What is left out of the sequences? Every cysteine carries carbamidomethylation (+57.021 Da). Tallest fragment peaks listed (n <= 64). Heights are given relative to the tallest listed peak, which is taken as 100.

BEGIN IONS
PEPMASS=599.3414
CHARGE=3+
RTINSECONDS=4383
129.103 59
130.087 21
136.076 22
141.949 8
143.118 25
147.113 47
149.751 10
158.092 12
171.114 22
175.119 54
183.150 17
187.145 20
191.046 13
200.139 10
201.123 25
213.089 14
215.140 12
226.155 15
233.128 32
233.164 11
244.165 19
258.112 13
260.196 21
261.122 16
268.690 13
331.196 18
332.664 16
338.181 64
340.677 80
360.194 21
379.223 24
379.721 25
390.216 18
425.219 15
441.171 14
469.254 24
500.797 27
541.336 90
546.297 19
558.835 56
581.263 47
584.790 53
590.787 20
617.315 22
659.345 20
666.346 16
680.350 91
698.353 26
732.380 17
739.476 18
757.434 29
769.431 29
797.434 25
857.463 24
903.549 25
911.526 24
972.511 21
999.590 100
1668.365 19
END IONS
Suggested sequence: RSPQQTVPYVVPLSPK - 0.99
Elemental formula: C82H134N22O23 | Explained intensity: 43% | From protein: Sex comb on midleg-like protein 2 (SCML2, Q9UQR0) | Taxon: Homo sapiens | Stretches of unproven order: R1-Q4, Q5-T6, P8-Y9, P12-L13
Annotated peaks: 129.103 = y1-H2O; 130.087 = y1-NH3; 136.076 = Y immonium; 147.113 = y1; 226.155 = y2-H2O; 244.165 = y2; 331.196 = y3; 340.677 = b6-H2O++; 360.194 = VPY internal; 390.216 = b7-H2O++; 469.254 = b4; 541.336 = y5; 680.350 = b6-H2O; 698.353 = b6; 739.476 = y7; 769.431 = a7; 797.434 = b7; 999.590 = y9

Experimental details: The sample was prepared from Homo sapiens. Conditions of this sample: strain: COLO320. Proteins were cut into peptides with trypsin. Ion dissociation was performed by HCD.